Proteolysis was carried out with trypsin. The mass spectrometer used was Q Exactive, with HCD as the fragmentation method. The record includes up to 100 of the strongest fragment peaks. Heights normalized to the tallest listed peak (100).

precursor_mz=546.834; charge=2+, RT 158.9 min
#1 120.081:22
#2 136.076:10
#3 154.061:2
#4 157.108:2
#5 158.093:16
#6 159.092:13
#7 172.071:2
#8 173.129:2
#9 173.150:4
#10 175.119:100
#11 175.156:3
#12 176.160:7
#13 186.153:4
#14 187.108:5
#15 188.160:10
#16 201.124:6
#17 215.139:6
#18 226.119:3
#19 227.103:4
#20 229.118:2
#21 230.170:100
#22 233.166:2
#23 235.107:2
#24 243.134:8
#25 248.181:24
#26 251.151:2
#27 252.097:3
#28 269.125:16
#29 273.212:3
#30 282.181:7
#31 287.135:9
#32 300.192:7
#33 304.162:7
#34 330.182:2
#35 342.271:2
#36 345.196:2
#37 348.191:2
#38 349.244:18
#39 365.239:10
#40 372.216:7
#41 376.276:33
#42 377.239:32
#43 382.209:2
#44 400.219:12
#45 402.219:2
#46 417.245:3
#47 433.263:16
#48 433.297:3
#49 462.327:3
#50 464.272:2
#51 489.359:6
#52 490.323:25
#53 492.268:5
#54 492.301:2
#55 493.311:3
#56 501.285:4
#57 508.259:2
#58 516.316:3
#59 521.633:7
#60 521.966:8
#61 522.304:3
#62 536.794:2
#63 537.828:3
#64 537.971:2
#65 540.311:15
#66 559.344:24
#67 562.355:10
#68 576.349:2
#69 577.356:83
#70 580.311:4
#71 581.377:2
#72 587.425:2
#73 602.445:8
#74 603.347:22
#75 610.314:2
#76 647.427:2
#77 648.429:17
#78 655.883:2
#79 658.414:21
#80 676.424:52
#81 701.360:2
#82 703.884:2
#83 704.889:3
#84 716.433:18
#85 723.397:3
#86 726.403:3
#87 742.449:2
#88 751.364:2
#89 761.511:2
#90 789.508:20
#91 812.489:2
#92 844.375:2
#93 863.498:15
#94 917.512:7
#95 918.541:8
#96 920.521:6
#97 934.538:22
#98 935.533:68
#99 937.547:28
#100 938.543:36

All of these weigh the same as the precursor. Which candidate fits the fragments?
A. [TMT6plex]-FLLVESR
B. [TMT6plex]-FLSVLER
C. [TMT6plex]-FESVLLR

[TMT6plex]-FLSVLER, labeled B. Ion matches (b and y): 6 for A, 11 for B and 4 for C.

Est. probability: 99%
Labelled peaks: {"175.119": "y1", "304.162": "y2", "417.245": "y3", "516.316": "y4", "603.347": "y5", "716.433": "y6", "377.239": "b1", "490.323": "b2", "577.356": "b3", "676.424": "b4", "789.508": "b5", "157.108": "y1-18", "158.093": "y1-17", "287.135": "y2-17", "400.219": "y3-17", "559.344": "b3-18", "658.414": "b4-18", "349.244": "a1", "462.327": "a2", "648.429": "a4", "761.511": "a5", "537.828": "prec-18^2", "173.129": "int. LS-28", "187.108": "int. SV", "201.124": "int. LS", "215.139": "int. LE-28", "243.134": "int. LE", "282.181": "int. LSV-18", "300.192": "int. LSV", "120.081": "imm F", "230.170": "cleaved tag"}